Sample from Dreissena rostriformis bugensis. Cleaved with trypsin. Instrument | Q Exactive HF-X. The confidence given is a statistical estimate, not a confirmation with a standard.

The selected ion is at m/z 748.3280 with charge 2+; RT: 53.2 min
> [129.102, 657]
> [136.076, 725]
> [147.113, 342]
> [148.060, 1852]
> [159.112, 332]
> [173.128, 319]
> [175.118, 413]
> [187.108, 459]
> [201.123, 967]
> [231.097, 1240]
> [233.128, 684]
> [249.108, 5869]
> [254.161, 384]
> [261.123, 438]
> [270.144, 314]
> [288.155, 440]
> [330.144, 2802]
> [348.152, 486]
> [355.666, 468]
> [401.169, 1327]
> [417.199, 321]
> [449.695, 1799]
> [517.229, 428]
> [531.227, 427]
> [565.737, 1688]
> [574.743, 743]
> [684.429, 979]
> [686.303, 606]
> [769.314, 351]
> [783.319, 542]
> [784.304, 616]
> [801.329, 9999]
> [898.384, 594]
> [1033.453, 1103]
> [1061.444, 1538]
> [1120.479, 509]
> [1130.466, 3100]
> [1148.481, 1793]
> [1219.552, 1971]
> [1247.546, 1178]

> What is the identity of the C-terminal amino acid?
Residue: glutamate (E).

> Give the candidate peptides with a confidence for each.
RPASNC(cam)DPYSVTE (99%)

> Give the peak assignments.
b7: 801.329
y2: 249.108
b10-18: 1130.466
a11: 1219.552
y1: 148.060
b8^2+: 449.695
b10: 1148.481
b10-18^2+: 565.737
b9: 1061.444
b7^2+: 401.169
y2-18: 231.097
b11: 1247.546
a9: 1033.453
int. VT: 201.123
b10^2+: 574.743
Y immonium: 136.076
int. PY-28: 233.128
b7-17: 784.304
b6: 686.303
b8: 898.384
b7-18: 783.319
a10: 1120.479
int. SV: 187.108
int. SVT: 288.155
int. PY: 261.123
b9^2+: 531.227
b2: 254.161
int. SV-28: 159.112
y4-18: 417.199
int. VT-28: 173.128
int. SVT-18: 270.144